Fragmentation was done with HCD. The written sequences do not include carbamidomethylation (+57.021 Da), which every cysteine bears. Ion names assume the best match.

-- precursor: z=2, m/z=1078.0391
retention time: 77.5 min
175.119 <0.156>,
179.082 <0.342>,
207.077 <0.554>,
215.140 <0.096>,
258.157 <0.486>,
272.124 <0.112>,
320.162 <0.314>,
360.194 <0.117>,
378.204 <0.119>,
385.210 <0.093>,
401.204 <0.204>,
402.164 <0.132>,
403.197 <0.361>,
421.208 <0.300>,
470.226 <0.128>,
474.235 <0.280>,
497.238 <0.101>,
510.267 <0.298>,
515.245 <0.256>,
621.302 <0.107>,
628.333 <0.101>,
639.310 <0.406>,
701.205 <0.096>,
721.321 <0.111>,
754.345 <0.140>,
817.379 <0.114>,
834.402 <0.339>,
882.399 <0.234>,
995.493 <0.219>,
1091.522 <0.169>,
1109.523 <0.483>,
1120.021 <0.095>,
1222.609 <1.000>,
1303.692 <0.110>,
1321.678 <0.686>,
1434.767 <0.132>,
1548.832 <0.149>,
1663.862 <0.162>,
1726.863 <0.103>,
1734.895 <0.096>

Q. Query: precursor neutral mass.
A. 2154.064 Da = 2 × (m/z − 1.00728).

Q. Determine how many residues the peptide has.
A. The peptide has 18 residues.

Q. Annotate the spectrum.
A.
175.119 → y1
179.082 → a1
207.077 → b1
215.140 → int LT
258.157 → y2-H2O
320.162 → b2
401.204 → int LTAD
402.164 → int TADN
403.197 → b3-H2O
421.208 → b3
474.235 → b4-H2O
510.267 → y4
621.302 → y5-H2O
639.310 → y5
721.321 → b6
754.345 → y6
817.379 → b7-NH3
834.402 → b7
882.399 → y7
995.493 → y8
1091.522 → y9-H2O
1109.523 → y9
1222.609 → y10
1321.678 → y11
1434.767 → y12
1548.832 → y13
1663.862 → y14
1734.895 → y15

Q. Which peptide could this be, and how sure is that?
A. [Carbamyl]-YLTADNLVLNLQDESFTR
Estimated confidence: high
Other possibilities: -

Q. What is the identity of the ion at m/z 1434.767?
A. You are looking at y12 at m/z 1434.767, which corresponds to the last 12 residues (LVLNLQDESFTR), charge 1+.